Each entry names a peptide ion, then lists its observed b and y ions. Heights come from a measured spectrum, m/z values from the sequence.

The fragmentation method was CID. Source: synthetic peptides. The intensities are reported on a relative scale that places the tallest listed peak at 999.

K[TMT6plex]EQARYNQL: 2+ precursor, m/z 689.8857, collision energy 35
[260.160,30] y2,[374.203,40] y3,
[421.756,190] b5 2+,[487.308,589] b2,
[503.288,160] b6 2+,[511.257,20] y8 2+,
[537.267,50] y4,[560.309,320] b7 2+,
[615.366,270] b3,[624.338,999] b8 2+,
[764.405,60] y6,[842.505,20] b5,
[892.464,330] y7,[1005.568,30] b6,
[1021.506,20] y8,[1119.611,40] b7

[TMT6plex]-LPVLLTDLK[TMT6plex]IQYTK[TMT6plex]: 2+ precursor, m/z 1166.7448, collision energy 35
[343.254,38] b1,[376.276,207] y1,
[440.307,19] b2,[477.323,38] y2,
[539.375,94] b3,[640.387,132] y3,
[652.460,113] b4,[676.439,283] y7 2+,
[726.484,151] b9 2+,[765.544,151] b5,
[768.445,189] y4,[783.026,57] b10 2+,
[784.477,94] y9 2+,[841.019,132] y10 2+,
[847.055,113] b11 2+,[866.591,132] b6,
[881.529,113] y5,[897.561,245] y11 2+,
[928.587,75] b12 2+,[947.095,132] y12 2+,
[979.111,19] b13 2+,[981.618,415] b7,
[995.621,999] y13 2+,[1094.702,358] b8,
[1238.787,57] y6,[1351.871,415] y7,
[1451.960,113] b9,[1466.898,94] y8,
[1565.044,113] b10,[1567.946,264] y9,
[1681.030,57] y10,[1693.103,75] b11,
[1794.114,57] y11,[1856.166,19] b12,
[1957.214,75] b13,[1990.235,264] y13

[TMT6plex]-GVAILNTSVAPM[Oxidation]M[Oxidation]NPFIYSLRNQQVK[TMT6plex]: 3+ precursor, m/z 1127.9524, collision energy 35
[457.297,250] b3,[570.381,500] b4,
[683.465,500] b5,[797.508,250] b6,
[861.499,250] y12 2+,[898.556,250] b7,
[985.588,250] b8,[1084.656,500] b9,
[1114.082,250] y16 2+,[1114.689,250] y7,
[1149.600,500] y17 2+,[1155.693,999] b10,
[1242.651,250] y19 2+,[1350.196,250] y21 2+,
[1406.738,500] y22 2+

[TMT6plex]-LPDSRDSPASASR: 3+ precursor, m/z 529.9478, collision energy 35
[343.254,20] b1,[457.251,30] b6 2+,
[491.257,10] y5,[517.255,999] y10 2+,
[555.334,380] b3,[588.310,10] y6,
[623.295,20] y12 2+,[675.342,10] y7,
[707.362,10] b12 2+

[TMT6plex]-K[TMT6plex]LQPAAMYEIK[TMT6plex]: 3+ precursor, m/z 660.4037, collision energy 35
[294.218,60] b1 2+,[350.760,110] b2 2+,
[376.276,350] y1,[414.789,909] b3 2+,
[463.315,70] b4 2+,[489.360,480] y2,
[498.834,679] b5 2+,[534.352,809] b6 2+,
[576.320,110] y8 2+,[587.428,60] b1,
[599.873,999] b7 2+,[618.402,430] y3,
[640.350,20] y9 2+,[681.404,260] b8 2+,
[700.512,40] b2,[745.926,559] b9 2+,
[781.466,480] y4,[802.468,210] b10 2+,
[828.571,240] b3,[912.506,579] y5,
[983.543,190] y6,[996.661,20] b5,
[1054.580,30] y7,[1067.698,50] b6,
[1151.633,270] y8,[1198.738,40] b7,
[1279.692,10] y9,[1392.776,10] y10

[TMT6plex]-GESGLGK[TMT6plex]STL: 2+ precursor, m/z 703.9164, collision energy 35
[233.150,10] y2,[287.192,70] b1,
[416.234,450] b2,[496.303,20] y8 2+,
[503.266,180] b3,[544.329,939] b7 2+,
[560.288,230] b4,[560.824,30] y9 2+,
[587.845,809] b8 2+,[638.369,999] b9 2+,
[673.372,579] b5,[677.440,80] y4,
[730.393,140] b6,[734.461,549] y5,
[847.545,130] y6,[904.567,250] y7,
[991.599,639] y8,[1087.651,30] b7,
[1120.641,100] y9,[1174.683,10] b8